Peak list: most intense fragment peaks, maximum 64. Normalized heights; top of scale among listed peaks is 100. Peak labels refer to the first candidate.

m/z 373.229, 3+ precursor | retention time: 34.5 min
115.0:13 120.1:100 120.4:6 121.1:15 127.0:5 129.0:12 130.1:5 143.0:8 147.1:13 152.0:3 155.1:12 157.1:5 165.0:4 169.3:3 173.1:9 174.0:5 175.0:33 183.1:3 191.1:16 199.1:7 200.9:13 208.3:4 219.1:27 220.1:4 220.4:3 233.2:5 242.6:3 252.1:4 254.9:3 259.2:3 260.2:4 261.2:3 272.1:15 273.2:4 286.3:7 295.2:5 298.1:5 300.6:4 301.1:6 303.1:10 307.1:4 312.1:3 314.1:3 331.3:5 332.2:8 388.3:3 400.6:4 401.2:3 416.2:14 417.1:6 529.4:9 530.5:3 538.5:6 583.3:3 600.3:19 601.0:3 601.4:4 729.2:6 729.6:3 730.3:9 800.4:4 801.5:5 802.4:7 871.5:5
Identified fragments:
175.0  y1
303.1  y2
416.2  y3
529.4  y4
600.3  y5
300.6  y5^2+
200.9  y5^3+
800.4  y7
871.5  y8
219.1  a2
120.1  Imm-F
530.5  y4 iso1
Match: VFAAEALLKR, probability 99%
Molecular formula: C52H88N14O13
Monoisotopic mass: 1116.6655 Da
Matched intensity: 44%
Backbone bonds with an ion: 7 of 9
Protein match: Chromobox protein homolog 8 (CBX8, Q9HC52)
Residues: 10-19
Residues the ladder does not order: V1-F2, A4-E5

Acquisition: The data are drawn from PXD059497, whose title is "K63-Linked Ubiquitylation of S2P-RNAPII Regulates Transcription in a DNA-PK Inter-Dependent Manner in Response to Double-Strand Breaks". Sample: Homo sapiens. Conditions of this sample: strain: U2OS; material: cell lysate immunoprecipitate; treatment: untreated control; antibody: control IgG; extract: immunoprecipitation, on-bead digestion. The digest was prepared with trypsin. Acquisition: HCD on Orbitrap Fusion Lumos. Fragments were measured at unit resolution, so match them within 0.5 m/z.